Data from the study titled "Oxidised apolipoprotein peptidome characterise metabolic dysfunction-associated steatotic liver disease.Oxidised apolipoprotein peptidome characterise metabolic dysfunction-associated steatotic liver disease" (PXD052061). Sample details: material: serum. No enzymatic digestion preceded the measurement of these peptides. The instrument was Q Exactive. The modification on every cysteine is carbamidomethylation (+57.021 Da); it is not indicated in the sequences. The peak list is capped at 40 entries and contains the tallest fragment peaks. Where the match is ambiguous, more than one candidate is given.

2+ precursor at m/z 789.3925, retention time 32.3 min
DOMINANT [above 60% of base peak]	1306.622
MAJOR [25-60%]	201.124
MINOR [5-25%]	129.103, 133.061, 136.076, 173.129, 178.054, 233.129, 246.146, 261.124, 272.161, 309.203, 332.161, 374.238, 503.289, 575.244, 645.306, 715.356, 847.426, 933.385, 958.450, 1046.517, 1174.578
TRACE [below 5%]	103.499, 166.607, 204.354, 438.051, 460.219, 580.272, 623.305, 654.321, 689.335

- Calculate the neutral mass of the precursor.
  Taking the proton mass 1.00728 off the m/z and then multiplying by 2 gives 1576.770 Da.

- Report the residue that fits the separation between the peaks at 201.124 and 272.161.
  They sit 71.037 apart, and that matches alanine (A) (residue mass 71.037).

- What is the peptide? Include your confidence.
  {"SLAPYAQDTQEKLN": "99%"}

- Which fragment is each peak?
  133.061 = y1, 136.076 = imm Y, 173.129 = a2, 201.124 = b2, 233.129 = internal PY-CO, 246.146 = y2, 261.124 = internal PY, 272.161 = b3, 332.161 = internal APY, 374.238 = y3, 460.219 = internal PYAQ, 503.289 = y4, 575.244 = internal PYAQD, 645.306 = y11-NH3^2, 689.335 = y12^2, 715.356 = y6-NH3, 847.426 = y7, 958.450 = y8-NH3, 1046.517 = y9, 1306.622 = y11

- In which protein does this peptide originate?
  Apolipoprotein A-IV (APOA4, P06727), residues 222 to 235.

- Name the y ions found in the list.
  y1, y2, y3, y4, y7, y9, y11 and y12.